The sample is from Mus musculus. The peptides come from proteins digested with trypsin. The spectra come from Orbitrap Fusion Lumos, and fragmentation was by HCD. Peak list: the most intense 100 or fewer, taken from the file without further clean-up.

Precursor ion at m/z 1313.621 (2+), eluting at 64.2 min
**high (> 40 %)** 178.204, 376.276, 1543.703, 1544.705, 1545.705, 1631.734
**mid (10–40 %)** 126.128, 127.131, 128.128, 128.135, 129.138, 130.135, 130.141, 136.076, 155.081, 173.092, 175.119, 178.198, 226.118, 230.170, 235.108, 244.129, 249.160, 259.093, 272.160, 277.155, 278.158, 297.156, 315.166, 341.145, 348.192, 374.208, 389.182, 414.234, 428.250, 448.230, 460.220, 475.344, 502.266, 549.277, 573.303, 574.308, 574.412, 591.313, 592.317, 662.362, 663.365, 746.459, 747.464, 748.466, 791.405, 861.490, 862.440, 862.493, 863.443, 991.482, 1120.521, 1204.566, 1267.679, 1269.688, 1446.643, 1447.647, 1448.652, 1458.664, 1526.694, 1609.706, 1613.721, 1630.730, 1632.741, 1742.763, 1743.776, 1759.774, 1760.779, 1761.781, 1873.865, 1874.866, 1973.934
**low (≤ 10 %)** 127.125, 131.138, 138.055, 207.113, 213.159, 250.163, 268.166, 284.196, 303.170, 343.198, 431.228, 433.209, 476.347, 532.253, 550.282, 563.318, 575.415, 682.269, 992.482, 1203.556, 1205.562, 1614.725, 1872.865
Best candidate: LYAATAVIESPGGEM(+15.99)EEAELTSWR
Posterior probability: 85%
Also possible: LYAATAVIESP(+15.99)GGEMEEAELTSWR, probability 15%
The doubt is over which residue is modified.
Molecular formula: C114H176N28O41S
Calculated mass: 2625.2268 Da
Share of listed intensity explained: 49%
Bond coverage: 11 of 23
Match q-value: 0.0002
Measured neutral mass: 2625.227 Da
Assigned peaks, taking the likeliest candidate:
reporter 126.128
reporter 127.125
reporter 127.131
reporter 128.128
reporter 128.135
reporter 129.138
reporter 130.135
reporter 130.141
reporter 131.138
immonium Y 136.076
y1 175.119
int. AAT-H2O 226.118
int. AAT 244.129
a2 249.160
a2 isotope 250.163
int. TAV 272.160
b2 277.155
b2 isotope 278.158
int. AVI 284.196
int. AATA 315.166
int. PGGE 341.145
int. ATAV 343.198
b3 348.192
y3 448.230
b5-H2O 502.266
y4-NH3 532.253
y4 549.277
y4 isotope 550.282
a6 563.318
b6-H2O 573.303
b6 591.313
b6 isotope 592.317
y5 662.362
y5 isotope 663.365
y6 791.405
y7 862.440
y7 isotope 863.443
y8 991.482
y8 isotope 992.482
y9 1120.521
y10-CH4SO 1203.556
y13-CH4SO 1446.643
y13-CH4SO isotope 1447.647
y13-CH4SO 2nd isotope 1448.652
y14-CH4SO 1543.703
y14-CH4SO isotope 1544.705
y14-CH4SO 2nd isotope 1545.705
y15-CH4SO 1630.730
y16-CH4SO 1759.774
y17-CH4SO 1872.865